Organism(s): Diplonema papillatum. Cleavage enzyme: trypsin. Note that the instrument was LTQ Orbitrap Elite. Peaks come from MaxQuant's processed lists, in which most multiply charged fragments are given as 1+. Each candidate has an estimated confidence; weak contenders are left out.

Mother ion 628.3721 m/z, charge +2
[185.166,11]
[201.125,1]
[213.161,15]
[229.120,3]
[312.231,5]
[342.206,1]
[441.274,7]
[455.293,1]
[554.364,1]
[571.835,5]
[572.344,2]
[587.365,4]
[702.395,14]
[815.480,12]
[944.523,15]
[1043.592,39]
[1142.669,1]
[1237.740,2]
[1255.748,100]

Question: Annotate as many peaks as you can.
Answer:
a2	185.17
internal-VE-CO	201.13
b2	213.16
internal-VE	229.12
b3	312.23
internal-VEL	342.21
b4	441.27
b5	554.36
y10++	571.84
y5	587.37
y6	702.40
y7	815.48
y8	944.52
y9	1043.59
y10	1142.67
parent	1255.75

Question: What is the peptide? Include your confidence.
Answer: IVVELN[Deamidated]GRLNK, probability 90%

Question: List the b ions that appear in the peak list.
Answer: b2, b3, b4 and b5.